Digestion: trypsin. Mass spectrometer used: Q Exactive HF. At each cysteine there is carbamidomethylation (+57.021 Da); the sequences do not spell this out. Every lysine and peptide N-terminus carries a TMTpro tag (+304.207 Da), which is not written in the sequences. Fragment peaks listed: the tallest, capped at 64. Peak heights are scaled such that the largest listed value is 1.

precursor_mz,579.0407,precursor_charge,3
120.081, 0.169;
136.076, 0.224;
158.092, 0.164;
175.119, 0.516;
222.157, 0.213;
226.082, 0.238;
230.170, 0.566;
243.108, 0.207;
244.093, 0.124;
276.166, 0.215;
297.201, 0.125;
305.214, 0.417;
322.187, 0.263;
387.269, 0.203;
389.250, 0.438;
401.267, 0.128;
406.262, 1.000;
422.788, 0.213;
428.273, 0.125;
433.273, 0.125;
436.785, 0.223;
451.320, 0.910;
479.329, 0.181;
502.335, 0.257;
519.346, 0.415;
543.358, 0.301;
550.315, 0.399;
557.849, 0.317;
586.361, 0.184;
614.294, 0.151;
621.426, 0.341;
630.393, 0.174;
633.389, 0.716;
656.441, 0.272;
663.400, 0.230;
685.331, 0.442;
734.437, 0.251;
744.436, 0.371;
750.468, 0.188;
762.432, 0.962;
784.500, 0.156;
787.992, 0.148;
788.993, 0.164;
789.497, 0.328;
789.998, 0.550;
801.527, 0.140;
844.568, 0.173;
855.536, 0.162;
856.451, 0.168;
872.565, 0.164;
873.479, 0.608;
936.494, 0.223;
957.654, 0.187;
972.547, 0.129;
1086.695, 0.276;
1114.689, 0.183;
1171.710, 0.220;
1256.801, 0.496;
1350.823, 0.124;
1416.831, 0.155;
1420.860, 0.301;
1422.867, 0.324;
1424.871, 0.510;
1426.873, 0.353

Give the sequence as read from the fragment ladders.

Precursor (3+) at m/z 579.0407: neutral mass 1734.100 Da.

With water plus a proton (19.018) as the starting point, the y ladder from the C-terminus reads:
y1 451.320: +432.302 = K(+304.21)
y3 621.426: +170.106 = maybe A + V, or G + L/I; order not shown
y4 750.468: +129.042 = E
From the final y ion to the full peptide (MH+): 984.64 = an unassigned stretch

Stepping through the b ions from the N-terminus, beginning from a proton (1.007):
b(n) 801.527: +800.520 = an unassigned stretch
b(n) 872.565: +71.038 = A
b(n) 1114.689: +242.124 = maybe E + L/I; order not shown
b(n) 1171.710: +57.021 = G
What is left from the last b ion to MH+ less water: 545.39 = maybe K(+304.21) + L/I; order not shown

The complement of y 750.468 lies 113.08 from b 872.565: L/I
The complement of y 451.320 lies 113.08 from b 1171.710: L/I

Reading, N- to C-terminus: (800.520 Da)ALEGLK (unresolved stretches are given as masses). Read L as L or I.

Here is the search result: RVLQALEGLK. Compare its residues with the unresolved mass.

800.520 = [TMTpro]-RVLQ (calculated 800.519)
The whole peptide comes to 1734.101 Da, against 1734.100 measured.

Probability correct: 0.99
Annotation:
451.320 y1
621.426 y3
750.468 y4
801.527 b4
401.267 b4++
872.565 b5
436.785 b5++
1114.689 b7
557.849 b7++
1171.710 b8
586.361 b8++
1256.801 y9-H2O
543.358 b2-NH3
656.441 b3-NH3
784.500 b4-NH3
855.536 b5-NH3
428.273 b5-NH3++
844.568 a5
1086.695 a7
305.214 cleaved tag